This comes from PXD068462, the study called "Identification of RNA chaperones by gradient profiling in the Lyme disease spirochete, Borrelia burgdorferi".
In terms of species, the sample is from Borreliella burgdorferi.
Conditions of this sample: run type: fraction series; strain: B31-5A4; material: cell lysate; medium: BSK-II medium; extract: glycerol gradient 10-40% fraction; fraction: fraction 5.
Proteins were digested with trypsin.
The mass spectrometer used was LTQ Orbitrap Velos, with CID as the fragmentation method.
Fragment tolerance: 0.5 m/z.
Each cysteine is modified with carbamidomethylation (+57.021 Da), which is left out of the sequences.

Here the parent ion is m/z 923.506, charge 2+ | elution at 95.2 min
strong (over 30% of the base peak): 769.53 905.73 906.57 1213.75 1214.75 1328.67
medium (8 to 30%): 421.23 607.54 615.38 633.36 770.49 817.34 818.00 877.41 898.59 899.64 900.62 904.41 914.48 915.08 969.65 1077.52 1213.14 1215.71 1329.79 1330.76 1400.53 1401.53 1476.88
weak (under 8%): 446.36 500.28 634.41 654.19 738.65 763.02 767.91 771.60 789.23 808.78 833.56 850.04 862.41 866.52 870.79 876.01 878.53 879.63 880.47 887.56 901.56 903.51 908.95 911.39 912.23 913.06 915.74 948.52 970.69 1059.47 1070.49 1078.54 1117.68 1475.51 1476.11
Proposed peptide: VIGTFDPFAEPIIAEVK (99%)
Modified residues: none
Monoisotopic mass: 1844.9924 Da
Share of listed intensity explained: 52%
Cleavages seen: 8 of 16
Protein match: DNA-directed RNA polymerase subunit beta' (rpoC, O51349)
Location: 1028-1044
Precursor neutral mass: 1844.997 Da
Order taken from the database: V1-I2, G3-T4, P7-F8, P11-I13, A14-K17
Labelled peaks: 446.36 -> y4; 500.28 -> b5-H2O; 607.54 -> y11^2+; 615.38 -> b6-H2O; 633.36 -> b6; 634.41 -> b6 M+1; 738.65 -> y13^2+; 769.53 -> y7; 770.49 -> y7 M+1; 817.34 -> y15^2+; 877.41 -> b8; 898.59 -> y8; 899.64 -> y8 M+1; 914.48 -> parent-H2O^2+; 948.52 -> b9; 969.65 -> y9; 970.69 -> y9 M+1; 1059.47 -> b10-H2O; 1077.52 -> b10; 1078.54 -> b10 M+1; 1213.75 -> y11; 1214.75 -> y11 M+1; 1328.67 -> y12; 1329.79 -> y12 M+1